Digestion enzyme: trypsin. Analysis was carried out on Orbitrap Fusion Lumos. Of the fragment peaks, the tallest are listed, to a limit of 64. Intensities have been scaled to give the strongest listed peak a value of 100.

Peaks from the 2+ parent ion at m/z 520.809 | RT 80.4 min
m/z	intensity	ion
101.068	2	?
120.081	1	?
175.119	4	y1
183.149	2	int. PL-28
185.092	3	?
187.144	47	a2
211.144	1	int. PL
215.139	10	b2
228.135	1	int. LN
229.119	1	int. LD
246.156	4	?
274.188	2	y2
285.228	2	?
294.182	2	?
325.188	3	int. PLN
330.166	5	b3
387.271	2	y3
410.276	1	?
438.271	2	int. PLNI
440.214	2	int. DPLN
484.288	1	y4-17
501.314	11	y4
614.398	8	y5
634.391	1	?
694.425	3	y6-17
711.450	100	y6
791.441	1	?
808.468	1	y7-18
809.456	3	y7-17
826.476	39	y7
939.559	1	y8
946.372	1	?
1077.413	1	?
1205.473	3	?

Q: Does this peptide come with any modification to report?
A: Modifications to report: none.

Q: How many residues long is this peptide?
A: Its length is 9 residues.

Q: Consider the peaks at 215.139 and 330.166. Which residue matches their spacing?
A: The residue mass of aspartate (D) is 115.027, which matches the gap of 115.027.

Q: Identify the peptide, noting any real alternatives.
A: TLDPLNIVR (99%)

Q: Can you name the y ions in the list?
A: y1, y2, y3, y4, y5, y6, y7 and y8.

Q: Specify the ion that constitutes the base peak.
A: m/z 711.450 corresponds to y6, i.e. the last 6 residues (PLNIVR), charge 1+.

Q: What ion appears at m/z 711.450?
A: At m/z 711.450: y6, corresponding to the last 6 residues (PLNIVR), charge 1+.